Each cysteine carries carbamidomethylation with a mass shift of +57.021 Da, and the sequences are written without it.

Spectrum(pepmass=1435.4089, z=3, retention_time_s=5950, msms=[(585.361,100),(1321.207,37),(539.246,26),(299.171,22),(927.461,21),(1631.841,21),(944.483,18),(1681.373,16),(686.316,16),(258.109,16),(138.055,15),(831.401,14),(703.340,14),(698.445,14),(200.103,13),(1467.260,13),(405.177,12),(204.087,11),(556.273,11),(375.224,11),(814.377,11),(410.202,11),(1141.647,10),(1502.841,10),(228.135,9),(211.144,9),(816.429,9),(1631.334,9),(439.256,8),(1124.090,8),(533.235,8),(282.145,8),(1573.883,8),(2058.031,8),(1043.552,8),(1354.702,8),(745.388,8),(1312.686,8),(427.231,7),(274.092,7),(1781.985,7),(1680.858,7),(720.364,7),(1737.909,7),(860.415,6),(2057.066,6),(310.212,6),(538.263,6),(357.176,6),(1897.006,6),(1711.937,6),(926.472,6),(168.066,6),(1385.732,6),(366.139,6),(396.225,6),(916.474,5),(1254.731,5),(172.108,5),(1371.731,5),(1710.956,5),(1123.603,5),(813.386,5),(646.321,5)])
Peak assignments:
375.224: y3
585.361: y5
698.445: y6
1141.647: y10
1254.731: y11
1502.841: y13
1573.883: y14
1710.956: y15
1781.985: y16
1897.006: y17
1321.207: y24++
1467.260: y26++
1631.334: y29++
1680.858: y30++
200.103: b2
299.171: b3
427.231: b4
556.273: b5
703.340: b6
831.401: b7
944.483: b8
1043.552: b9
1371.731: b12
1312.686: y24-NH3++
282.145: b3-NH3
410.202: b4-NH3
538.263: b5-H2O
539.246: b5-NH3
686.316: b6-NH3
813.386: b7-H2O
814.377: b7-NH3
926.472: b8-H2O
927.461: b8-NH3
1354.702: b12-NH3
172.108: a2
211.144: internal LP
228.135: internal VQ
258.109: internal QE
310.212: internal PLV
357.176: internal VQE
396.225: internal PQGI
405.177: internal QEF
439.256: internal PLVE
533.235: internal QEFQ
646.321: internal PQGISY
1631.841: y29++ M+1
1681.373: y30++ M+1
Suggested sequence: QAVQEFQIVTNIYEPQGISYVDAHATFLSNELLPLVEK, 0.99
Mods: none | Monoisotopic mass: 4303.2053 Da | Precursor mass error: -0.1 ppm | Intensity explained: 83% | Bond coverage: 20 of 37 | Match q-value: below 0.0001 | Observed mass: 4303.205 Da | Residues the ladder does not order: Q1-A2, T10-I12, Y13-E14, P15-V21, T26-F27, S29-L32, P34-L35, V36-K38

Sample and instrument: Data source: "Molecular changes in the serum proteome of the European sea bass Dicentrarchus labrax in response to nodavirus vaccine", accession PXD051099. Sample: Dicentrarchus labrax. Digestion: trypsin. Note that the instrument was Orbitrap Exploris 480.